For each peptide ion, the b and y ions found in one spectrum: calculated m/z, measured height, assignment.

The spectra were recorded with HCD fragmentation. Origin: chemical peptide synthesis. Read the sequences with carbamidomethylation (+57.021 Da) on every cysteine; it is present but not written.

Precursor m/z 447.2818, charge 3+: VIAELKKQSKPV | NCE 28
213.160=110 b2
215.139=330 y2
407.761=20 y7^2
464.303=90 y8^2
528.824=60 y9^2
558.325=20 y5
564.343=999 y10^2
611.880=10 b11^2
620.885=240 y11^2
686.420=50 y6
814.515=30 y7
927.599=20 y8

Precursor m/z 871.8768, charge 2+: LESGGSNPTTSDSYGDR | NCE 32
175.119=110 y1
243.134=140 b2
290.146=10 y2
330.166=30 b3
347.167=80 y3
444.209=20 b5
510.231=50 y4
531.241=20 b6
549.739=110 y10^2
597.263=230 y5
606.760=10 y11^2
645.284=40 b7
712.290=90 y6
750.813=20 y15^2
799.322=210 y7
900.369=190 y8
1001.417=120 y9
1098.470=999 y10
1212.513=140 y11
1299.545=70 y12
1356.566=60 y13
1413.588=60 y14
1500.620=110 y15

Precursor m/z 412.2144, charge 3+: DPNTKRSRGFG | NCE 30
213.087=23 b2
340.185=34 y6^2
400.206=23 b7^2
404.233=57 y7^2
454.757=264 y8^2
511.778=999 y9^2
523.262=23 y5
560.305=413 y10^2

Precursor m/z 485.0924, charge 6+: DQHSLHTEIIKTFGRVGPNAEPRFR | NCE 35
175.119=100 y1
244.093=50 b2
288.174=999 y4^2
322.187=30 y2
359.667=40 b6^2
381.152=30 b3
410.191=30 b7^2
445.236=20 y7^2
452.581=210 y12^3
468.184=20 b4
474.712=250 b8^2
493.762=30 y8^2
501.604=480 y13^3
522.273=60 y9^2
531.254=80 b9^2
535.287=639 y14^3
571.807=40 y10^2
575.341=20 y4
577.985=190 y15^3
615.680=70 y16^3
653.374=40 y17^3
696.388=20 y18^3
711.040=20 b19^3
718.327=10 b6
730.071=10 y19^3
802.426=20 y14^2
948.417=20 b8
1061.501=10 b9

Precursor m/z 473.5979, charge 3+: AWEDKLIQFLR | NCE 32
175.119=220 y1
258.124=390 b2
288.203=100 y2
387.166=20 b3
435.271=440 y3
459.300=220 y7^2
502.193=20 b4
516.814=170 y8^2
563.330=919 y4
581.335=390 y9^2
630.288=30 b5
674.375=150 y10^2
676.414=999 y5
743.372=110 b6
789.498=629 y6
856.456=30 b7
917.593=70 y7
1032.620=50 y8
1161.663=20 y9

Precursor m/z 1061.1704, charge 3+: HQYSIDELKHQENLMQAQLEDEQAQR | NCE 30
175.119=115 y1
266.125=999 b2
303.178=77 y2
374.215=77 y3
429.188=192 b3
502.273=154 y4
629.304=77 b5
631.316=384 y5
690.339=115 b11^2
744.331=192 b6
746.343=269 y6
754.860=115 b12^2
811.882=115 b13^2
868.424=307 b14^2
873.374=77 b7
875.385=384 y7
933.944=230 b15^2
986.458=154 b8
988.469=461 y8
997.973=307 b16^2
1033.492=269 b17^2
1034.479=423 y17^2
1097.521=154 b18^2
1098.527=269 y18^2
1114.553=192 b9
1116.528=307 y9
1154.063=38 b19^2
1155.069=115 y19^2
1187.565=577 y10
1219.590=115 y20^2
1276.098=77 b21^2
1277.104=115 y21^2
1315.624=307 y11
1377.162=115 y23^2
1446.664=269 y12
1458.693=461 y24^2

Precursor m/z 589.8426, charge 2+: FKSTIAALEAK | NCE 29
147.113=60 y1
218.150=120 y2
276.171=320 b2
347.193=50 y3
363.203=60 b3
460.277=40 y4
464.250=10 b4
516.308=210 y10^2
531.314=60 y5
577.334=30 b5
602.351=160 y6
648.372=20 b6
715.435=100 y7
719.409=20 b7
816.483=180 y8
832.493=20 b8
903.515=999 y9
961.535=30 b9
1031.609=20 y10
1032.572=20 b10

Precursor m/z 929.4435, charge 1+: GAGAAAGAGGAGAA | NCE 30
129.066=40 b2
161.092=60 y2
186.087=170 b3
257.124=589 b4
289.151=130 y4
328.162=709 b5
399.199=220 b6
456.220=999 b7
474.231=579 y7
527.257=180 b8
584.279=549 b9
602.289=430 y9
641.300=799 b10
673.326=330 y10
712.337=170 b11
744.363=60 y11
769.359=679 b12
801.385=70 y12
840.396=350 b13

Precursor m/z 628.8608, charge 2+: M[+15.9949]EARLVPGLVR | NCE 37
175.119=440 y1
271.176=10 y5^2
274.187=20 y2
277.085=30 b2
348.122=10 b3
444.293=20 y4
455.303=20 y8^2
490.822=999 y9^2
541.346=460 y5
555.343=100 y10^2
640.414=160 y6
716.376=60 b6
753.498=210 y7
870.450=70 b8
983.534=60 b9
1082.603=30 b10

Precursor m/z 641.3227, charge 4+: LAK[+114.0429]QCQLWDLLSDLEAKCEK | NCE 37
147.113=160 y1
185.128=250 b2
358.181=90 b5^2
382.684=40 y6^2
422.211=80 b6^2
427.266=200 b3
436.186=370 y3
439.226=100 y7^2
540.255=340 y9^2
555.325=100 b4
564.281=290 y4
596.798=390 y10^2
635.318=440 y5
653.340=230 y11^2
710.853=330 y12^2
715.356=90 b5
764.361=410 y6
803.893=200 y13^2
843.414=220 b6
860.435=50 y14^2
877.445=340 y7
956.498=110 b7
992.472=310 y8
1079.504=999 y9
1192.588=310 y10
1305.672=70 y11
1420.699=90 y12